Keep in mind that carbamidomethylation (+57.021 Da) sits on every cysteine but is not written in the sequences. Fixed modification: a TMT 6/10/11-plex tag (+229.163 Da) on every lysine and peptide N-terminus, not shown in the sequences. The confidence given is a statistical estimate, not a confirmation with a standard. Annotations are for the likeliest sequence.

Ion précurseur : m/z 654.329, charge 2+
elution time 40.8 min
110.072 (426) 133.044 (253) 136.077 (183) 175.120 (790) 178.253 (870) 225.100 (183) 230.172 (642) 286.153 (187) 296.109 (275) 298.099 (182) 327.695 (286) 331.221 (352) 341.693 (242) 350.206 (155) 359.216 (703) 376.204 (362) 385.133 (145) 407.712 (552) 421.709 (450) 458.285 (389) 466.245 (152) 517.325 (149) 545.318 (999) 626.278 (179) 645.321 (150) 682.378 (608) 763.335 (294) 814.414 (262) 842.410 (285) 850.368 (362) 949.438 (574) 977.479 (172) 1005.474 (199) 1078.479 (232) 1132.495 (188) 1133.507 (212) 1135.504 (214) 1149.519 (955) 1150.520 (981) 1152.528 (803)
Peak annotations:
175.12  y1 +R
466.25  y3 +YQ
626.28  y4 +C
763.34  y5 +H
850.37  y6 +S
949.44  y7 +V
359.22  b1 +E
458.29  b2 +V
545.32  b3 +S
682.38  b4 +H
341.69  b4^2
842.41  b5 +C
421.71  b5^2
1005.47  b6 +Y
286.15  y2-NH3
331.22  a1
517.33  a3
814.41  a5
977.48  a6
645.32  precursor-H2O^2
225.10  internal-SH
298.10  internal-HC
385.13  internal-SHC
110.07  imm H
133.04  imm C(cam)
136.08  imm Y
230.17  cleaved tag
Sequence: EVSHCYQR (confidence 0.99)
PTMs: only the fixed ones | Molecular formula: C52[13C]4H87N16[15N]O17S | Matched intensity: 61% | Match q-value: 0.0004 | Organism: Desulfitobacterium hafniense | Stretches of unproven order: none

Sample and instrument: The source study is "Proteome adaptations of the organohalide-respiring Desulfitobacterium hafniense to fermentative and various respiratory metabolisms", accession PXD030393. Sample from Desulfitobacterium hafniense DCB-2. Experimental condition: strain: DCB-2; material: cells; extract: OFF-Gel peptide fraction; fraction: 10. The digest was prepared with trypsin. Precursors were fragmented using HCD; instrument: Orbitrap Fusion Lumos.